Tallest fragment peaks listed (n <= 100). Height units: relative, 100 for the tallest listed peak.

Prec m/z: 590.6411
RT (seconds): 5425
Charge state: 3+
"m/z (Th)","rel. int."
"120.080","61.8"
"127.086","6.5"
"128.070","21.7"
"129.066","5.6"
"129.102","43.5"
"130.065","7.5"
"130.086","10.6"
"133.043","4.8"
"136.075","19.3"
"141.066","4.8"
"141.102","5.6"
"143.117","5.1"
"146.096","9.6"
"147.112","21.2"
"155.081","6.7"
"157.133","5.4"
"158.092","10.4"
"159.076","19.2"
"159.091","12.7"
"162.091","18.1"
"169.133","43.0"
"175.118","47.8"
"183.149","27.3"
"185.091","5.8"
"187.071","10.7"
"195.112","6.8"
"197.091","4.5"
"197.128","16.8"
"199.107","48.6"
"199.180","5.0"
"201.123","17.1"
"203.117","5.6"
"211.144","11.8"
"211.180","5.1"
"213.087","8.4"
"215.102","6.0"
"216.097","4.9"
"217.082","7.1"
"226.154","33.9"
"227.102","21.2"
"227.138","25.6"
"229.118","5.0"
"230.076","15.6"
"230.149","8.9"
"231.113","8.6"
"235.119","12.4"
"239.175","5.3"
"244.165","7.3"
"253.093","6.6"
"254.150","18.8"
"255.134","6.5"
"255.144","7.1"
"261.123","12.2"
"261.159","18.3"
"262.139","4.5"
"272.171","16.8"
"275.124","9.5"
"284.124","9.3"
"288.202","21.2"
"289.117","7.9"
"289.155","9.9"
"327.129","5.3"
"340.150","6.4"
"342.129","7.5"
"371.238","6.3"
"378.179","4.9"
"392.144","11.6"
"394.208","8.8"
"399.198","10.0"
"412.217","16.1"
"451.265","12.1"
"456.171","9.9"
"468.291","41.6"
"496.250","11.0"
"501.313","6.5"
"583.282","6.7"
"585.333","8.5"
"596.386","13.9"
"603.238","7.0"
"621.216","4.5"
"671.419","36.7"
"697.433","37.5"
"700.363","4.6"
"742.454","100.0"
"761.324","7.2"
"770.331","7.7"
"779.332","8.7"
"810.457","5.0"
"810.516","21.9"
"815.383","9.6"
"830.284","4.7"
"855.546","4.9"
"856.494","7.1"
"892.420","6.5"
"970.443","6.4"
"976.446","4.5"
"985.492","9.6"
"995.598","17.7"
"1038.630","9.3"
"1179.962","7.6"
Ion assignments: 175.118 y1 +R, 371.238 y3 +PV, 468.291 y4 +P, 596.386 y5 +K, 697.433 y6 +T, 810.516 y7 +I, 1038.630 y9 +DI, 227.102 b2 +[+26.0157]-AE, 342.129 b3 +D, 456.171 b4 +N, 603.238 b5 +F, 158.092 y1-17, 451.265 y4-17, 830.284 b7-17, 199.107 a2, 392.144 internal FED, 120.080 imm F
Sequences that fit:
1. [+26.0157]-AEDNFEDIITKPPVR [85%]
Theoretical neutral mass: 1768.8996 Da; Share of listed intensity explained: 27%; Bond coverage: 11 of 14; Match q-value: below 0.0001; Organism: Homo sapiens; Neutral mass: 1768.901 Da

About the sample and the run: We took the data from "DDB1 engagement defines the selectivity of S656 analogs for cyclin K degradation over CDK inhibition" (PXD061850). Source organism: Homo sapiens. For digestion, trypsin was used. For these measurements the instrument was Q Exactive HF and fragmentation was done by HCD.